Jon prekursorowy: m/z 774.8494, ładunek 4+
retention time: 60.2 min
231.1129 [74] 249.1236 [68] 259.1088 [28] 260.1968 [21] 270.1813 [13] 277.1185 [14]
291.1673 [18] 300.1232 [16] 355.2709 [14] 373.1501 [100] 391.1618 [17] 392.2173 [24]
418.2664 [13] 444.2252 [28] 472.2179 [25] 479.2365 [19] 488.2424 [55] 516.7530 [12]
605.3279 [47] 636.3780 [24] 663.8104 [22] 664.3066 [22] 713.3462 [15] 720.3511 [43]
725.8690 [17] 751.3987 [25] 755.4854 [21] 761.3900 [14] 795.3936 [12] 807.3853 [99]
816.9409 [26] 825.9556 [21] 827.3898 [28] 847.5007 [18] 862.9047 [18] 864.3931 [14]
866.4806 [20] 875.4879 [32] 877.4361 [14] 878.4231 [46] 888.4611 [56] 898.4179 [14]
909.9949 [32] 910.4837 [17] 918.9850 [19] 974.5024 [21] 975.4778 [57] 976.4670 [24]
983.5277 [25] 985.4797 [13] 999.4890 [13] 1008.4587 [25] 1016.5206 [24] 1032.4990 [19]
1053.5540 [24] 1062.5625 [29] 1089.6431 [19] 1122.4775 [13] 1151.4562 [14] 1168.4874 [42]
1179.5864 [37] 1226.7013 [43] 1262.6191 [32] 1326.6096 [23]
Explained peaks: 260.1968 -> y2 +IK, 418.2664 -> y4 +GT, 636.3780 -> y6 +AF, 751.3987 -> y7 +D, 888.4611 -> y8 +H, 1016.5206 -> y9 +Q, 1179.5864 -> y10 +Y, 1326.6096 -> y11 +M(+15.99), 663.8104 -> y11²⁺, 713.3462 -> y12²⁺ +V, 827.3898 -> y14²⁺ +NN, 862.9047 -> y15²⁺ +A, 277.1185 -> b2 +EF, 391.1618 -> b3 +N, 999.4890 -> y9-NH3, 1262.6191 -> y11-CH4SO, 795.3936 -> y14-CH4SO²⁺, 259.1088 -> b2-H2O, 373.1501 -> b3-H2O, 472.2179 -> b4-H2O, 1008.4587 -> b9-H2O, 1168.4874 -> b10-H2O, 249.1236 -> a2, 664.3066 -> y11²⁺ 13C
Candidate: EFNVLNHGDC(+57.02)WANNVM(+15.99)YQHDAFGTIK
Confidence: 99%
Modifications: carbamidomethylation on C10 and oxidation on M16
Formula: C136H194N38O42S2
Theoretical neutral mass: 3095.3654 Da
Intensity explained: 39%
Bonds covered: 13 of 25
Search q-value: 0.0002
Measured neutral mass: 3095.368 Da
Order not fixed by the main ion series: E1-F2, V4-W11, A21-F22, G23-T24, I25-K26

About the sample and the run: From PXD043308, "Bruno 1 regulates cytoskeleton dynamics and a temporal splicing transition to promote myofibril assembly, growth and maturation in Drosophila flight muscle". Organism(s): Drosophila melanogaster. The sample: material: flight muscle. Digestion of the proteins employed trypsin. The peptide ions were fragmented by HCD; the mass spectrometer was Q Exactive HF.